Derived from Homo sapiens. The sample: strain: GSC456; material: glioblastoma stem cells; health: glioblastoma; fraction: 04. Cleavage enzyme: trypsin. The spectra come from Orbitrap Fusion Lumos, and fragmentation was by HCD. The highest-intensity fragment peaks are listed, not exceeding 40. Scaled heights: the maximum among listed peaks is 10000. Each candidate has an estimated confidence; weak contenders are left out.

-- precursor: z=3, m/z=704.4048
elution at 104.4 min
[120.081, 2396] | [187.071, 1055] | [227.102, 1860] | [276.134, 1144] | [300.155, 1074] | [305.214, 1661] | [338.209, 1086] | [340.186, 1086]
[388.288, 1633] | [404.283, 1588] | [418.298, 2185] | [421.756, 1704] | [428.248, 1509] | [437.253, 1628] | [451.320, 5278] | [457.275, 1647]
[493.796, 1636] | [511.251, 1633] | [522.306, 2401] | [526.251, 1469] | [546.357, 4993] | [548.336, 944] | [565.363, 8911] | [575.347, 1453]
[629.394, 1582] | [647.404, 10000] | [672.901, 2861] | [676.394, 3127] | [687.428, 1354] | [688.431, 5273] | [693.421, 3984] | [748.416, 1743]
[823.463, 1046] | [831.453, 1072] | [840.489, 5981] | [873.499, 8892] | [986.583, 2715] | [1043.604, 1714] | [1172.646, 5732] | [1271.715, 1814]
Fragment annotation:
  451.320 y1
  565.363 y2
  693.421 y3
  840.489 y4
  418.298 b1
  546.357 b2
  647.404 b3
  873.499 b5
  986.583 b6
  1043.604 b7
  1172.646 b8
  1271.715 b9
  548.336 y2-17
  676.394 y3-17
  823.463 y4-17
  629.394 b3-18
  187.071 GE internal
  227.102 PE internal
  276.134 FQ internal
  300.155 ELG internal
  340.186 PEL internal
  526.251 PELGE internal
  120.081 immonium F
  305.214 cleaved tag
Top hit: [+304.2071]-IQTPELGEVFQNK[+304.2071]
ID confidence: 0.99
Competing matches: n/a
PTMs: a TMTpro tag on the N-terminus and a TMTpro tag on K13 | Molecular formula: C83[13C]14H157N19[15N]4O28 | Matched intensity: 73% | Bond coverage: 11 of 12 | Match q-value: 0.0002 | Source protein: Transport and Golgi organization protein 1 homolog (MIA3, Q5JRA6) | Observed mass: 2110.193 Da